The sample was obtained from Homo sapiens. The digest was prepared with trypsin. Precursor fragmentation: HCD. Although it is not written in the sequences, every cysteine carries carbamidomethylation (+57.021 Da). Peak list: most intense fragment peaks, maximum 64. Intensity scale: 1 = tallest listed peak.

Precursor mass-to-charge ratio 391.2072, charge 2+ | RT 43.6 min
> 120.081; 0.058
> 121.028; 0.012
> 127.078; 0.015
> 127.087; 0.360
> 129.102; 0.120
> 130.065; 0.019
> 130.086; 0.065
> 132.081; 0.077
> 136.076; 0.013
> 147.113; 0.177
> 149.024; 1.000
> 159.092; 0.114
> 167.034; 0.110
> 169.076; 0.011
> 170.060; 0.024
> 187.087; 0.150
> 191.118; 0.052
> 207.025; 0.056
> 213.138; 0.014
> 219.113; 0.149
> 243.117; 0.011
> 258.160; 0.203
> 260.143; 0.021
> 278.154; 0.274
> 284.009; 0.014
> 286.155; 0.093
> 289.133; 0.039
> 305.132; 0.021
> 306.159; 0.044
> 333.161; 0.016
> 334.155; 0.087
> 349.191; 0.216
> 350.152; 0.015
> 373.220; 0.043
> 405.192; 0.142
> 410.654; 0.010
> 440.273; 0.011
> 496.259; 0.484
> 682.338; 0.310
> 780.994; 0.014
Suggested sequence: VWFAMK
Chance of being right: 99%
Modified residues: none
Protein: Protein wntless homolog (WLS, Q5T9L3)
Residues: 233-238
Species: Homo sapiens
Order taken from the database: none
Matched peaks:
120.08 immonium F
129.10 y1-H2O
130.09 y1-NH3
147.11 y1
159.09 immonium W
191.12 int(FA-CO)
219.11 int(FA)
258.16 a2
260.14 y2-H2O
278.15 y2
286.16 b2
306.16 int(WF-CO)
333.16 y5-NH3++
334.16 int(WF)
349.19 y3
350.15 int(FAM)
405.19 int(WFA)
496.26 y4
682.34 y5